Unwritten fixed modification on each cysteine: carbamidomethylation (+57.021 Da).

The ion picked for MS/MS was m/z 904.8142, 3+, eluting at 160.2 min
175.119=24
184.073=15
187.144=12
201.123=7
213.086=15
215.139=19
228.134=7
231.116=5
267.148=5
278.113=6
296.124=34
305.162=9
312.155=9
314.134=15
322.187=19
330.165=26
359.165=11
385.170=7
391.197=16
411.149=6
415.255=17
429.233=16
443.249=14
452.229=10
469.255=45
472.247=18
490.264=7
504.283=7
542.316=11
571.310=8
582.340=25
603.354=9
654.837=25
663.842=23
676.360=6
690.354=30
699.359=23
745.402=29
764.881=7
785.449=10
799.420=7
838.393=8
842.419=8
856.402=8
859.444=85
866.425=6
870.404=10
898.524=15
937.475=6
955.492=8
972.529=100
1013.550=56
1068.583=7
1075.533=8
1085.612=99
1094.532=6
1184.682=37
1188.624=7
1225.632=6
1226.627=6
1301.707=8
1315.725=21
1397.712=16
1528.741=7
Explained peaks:
y1: 175.119
a2: 187.144
int. DP: 213.086
b2: 215.139
int. IN: 228.134
int. MV: 231.116
int. NY: 278.113
int. PDT-H2O: 296.124
y2-NH3: 305.162
b3-H2O: 312.155
int. PDT: 314.134
y2: 322.187
b3: 330.165
int. PDTA: 385.170
int. INY: 391.197
a4: 415.255
int. TDIV: 429.233
b4: 443.249
y3-NH3: 452.229
y3: 469.255
int. LINY: 504.283
b5: 542.316
y4: 582.340
b12-H2O++: 654.837
b12++: 663.842
b13-H2O++: 690.354
b13++: 699.359
y5: 745.402
b14++: 764.881
y6-NH3: 842.419
y6: 859.444
b8: 898.524
y7: 972.529
b9: 1013.550
y8-NH3: 1068.583
y8: 1085.612
y9: 1184.682
b11: 1225.632
b11 iso1: 1226.627
y10: 1315.725
b13: 1397.712
b14: 1528.741
Candidate: ITDIVKDLDPDTAMVLINYIFFR
Confidence: very strong, 99%
PTMs: none | Monoisotopic mass: 2711.4244 Da | Mass error: -1.3 ppm | Explained intensity: 84% | Bonds covered: 18 of 22 | From protein: Alpha-1-antitrypsin homolog (LOC106608112, A0A1S3SAE4) | Position in protein: 201-223 | Residues the ladder does not order: I1-T2, K6-L8, P10-D11

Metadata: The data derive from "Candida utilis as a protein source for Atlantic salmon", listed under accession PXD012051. Derived from Salmo salar. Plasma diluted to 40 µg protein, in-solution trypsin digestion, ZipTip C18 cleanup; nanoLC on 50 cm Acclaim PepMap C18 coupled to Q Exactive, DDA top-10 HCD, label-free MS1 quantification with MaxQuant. Sample conditions: material: blood plasma. The protein sample was treated with trypsin for digestion. Acquisition was done on Q Exactive.